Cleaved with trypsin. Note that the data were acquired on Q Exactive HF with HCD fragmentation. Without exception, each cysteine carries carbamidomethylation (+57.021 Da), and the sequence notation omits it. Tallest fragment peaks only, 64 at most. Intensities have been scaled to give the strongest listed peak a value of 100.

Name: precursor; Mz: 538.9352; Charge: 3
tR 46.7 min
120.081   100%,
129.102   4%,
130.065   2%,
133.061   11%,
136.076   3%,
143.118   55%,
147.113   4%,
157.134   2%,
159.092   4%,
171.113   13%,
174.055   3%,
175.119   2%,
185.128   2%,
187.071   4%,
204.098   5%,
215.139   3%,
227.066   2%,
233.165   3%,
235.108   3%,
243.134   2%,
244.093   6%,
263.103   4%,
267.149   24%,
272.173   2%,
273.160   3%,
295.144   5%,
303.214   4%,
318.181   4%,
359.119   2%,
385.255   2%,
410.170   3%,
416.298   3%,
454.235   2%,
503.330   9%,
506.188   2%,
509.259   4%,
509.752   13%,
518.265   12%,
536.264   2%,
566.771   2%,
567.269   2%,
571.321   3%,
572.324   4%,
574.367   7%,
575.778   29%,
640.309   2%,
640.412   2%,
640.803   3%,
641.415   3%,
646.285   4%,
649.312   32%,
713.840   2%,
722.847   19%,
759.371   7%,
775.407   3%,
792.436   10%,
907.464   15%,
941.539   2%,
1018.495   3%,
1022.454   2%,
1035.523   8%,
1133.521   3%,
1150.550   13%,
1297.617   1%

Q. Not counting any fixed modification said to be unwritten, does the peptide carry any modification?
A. Yes. Reportable: dioxidation on W8.

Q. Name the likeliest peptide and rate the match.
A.
  GLFFDQDW(+31.99)ASLRK - fairly confident, 90%

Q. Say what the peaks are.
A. immonium F 120.081, y(1)-H2O 129.102, a(2) 143.118, y(1) 147.113, immonium W 159.092, b(2) 171.113, internal FD-CO 235.108, internal DQ 244.093, internal FD 263.103, internal FF-CO 267.149, internal FF 295.144, y(2) 303.214, b(3) 318.181, internal DQD 359.119, internal FFD 410.170, y(3) 416.298, y(7)²⁺ 454.235, y(4) 503.330, internal FDQD 506.188, y(8)-H2O²⁺ 509.259, y(8)-NH3²⁺ 509.752, y(8)²⁺ 518.265, y(9)-H2O²⁺ 566.771, y(9)-NH3²⁺ 567.269, y(5) 574.367, y(9)²⁺ 575.778, y(10)-H2O²⁺ 640.309, y(10)-NH3²⁺ 640.803, y(10)²⁺ 649.312, y(11)-H2O²⁺ 713.840, y(11)²⁺ 722.847, y(6)-NH3 775.407, y(6) 792.436, y(7) 907.464, y(8)-NH3 1018.495, y(8) 1035.523, y(9)-NH3 1133.521, y(9) 1150.550, y(10) 1297.617

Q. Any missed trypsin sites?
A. 1; cleavage was missed after R12.

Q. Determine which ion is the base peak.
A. The ion at m/z 120.081 is immonium F, corresponding to the immonium ion of phenylalanine.

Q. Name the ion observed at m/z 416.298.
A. At m/z 416.298: y(3), corresponding to the last 3 residues (LRK), charge 1+.